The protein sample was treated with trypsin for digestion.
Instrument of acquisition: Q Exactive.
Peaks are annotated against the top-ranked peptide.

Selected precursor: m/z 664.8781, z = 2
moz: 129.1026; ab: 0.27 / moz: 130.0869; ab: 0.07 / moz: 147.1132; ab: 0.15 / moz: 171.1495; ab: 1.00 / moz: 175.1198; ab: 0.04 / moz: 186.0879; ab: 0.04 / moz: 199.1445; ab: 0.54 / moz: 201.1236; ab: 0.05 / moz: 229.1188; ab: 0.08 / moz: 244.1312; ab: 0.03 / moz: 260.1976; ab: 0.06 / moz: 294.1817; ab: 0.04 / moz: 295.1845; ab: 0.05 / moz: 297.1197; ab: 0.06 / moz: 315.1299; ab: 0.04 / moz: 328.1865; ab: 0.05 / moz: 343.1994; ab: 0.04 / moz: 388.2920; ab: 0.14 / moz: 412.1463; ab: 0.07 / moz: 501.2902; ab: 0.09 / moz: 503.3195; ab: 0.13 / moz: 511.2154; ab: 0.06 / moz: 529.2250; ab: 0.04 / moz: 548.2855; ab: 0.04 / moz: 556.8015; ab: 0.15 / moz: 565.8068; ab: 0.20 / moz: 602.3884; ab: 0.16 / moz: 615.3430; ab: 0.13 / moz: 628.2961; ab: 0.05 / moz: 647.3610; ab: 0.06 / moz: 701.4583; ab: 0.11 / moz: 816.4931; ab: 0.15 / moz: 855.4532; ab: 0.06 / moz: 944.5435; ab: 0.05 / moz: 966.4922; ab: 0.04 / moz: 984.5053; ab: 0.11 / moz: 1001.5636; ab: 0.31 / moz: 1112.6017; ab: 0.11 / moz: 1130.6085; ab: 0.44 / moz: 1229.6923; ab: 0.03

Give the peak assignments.
y1 +K	147.11
y2 +I	260.20
y3 +K	388.29
y4 +D	503.32
y5 +V	602.39
y6 +V	701.46
y8 +QD	944.54
y9 +G	1001.56
y9^2	501.29
y10 +E	1130.61
y10^2	565.81
y11^2 +V	615.34
b2 +VV	199.14
b3 +E	328.19
b6 +GQD	628.30
y1-H2O	129.10
y1-NH3	130.09
y10-H2O	1112.60
y10-H2O^2	556.80
a2	171.15
int GQ	186.09
int VE-CO	201.12
int VE	229.12
int DK	244.13
int EGQ-H2O	297.12
int EGQ	315.13
int VDK	343.20

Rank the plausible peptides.
#1 VVEGQDVVDKIK: confident, 99%

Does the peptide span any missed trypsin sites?
Missed after K10; count 1.

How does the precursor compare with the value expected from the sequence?
Calculation gives m/z 664.8746, hence an error of +5.2 ppm.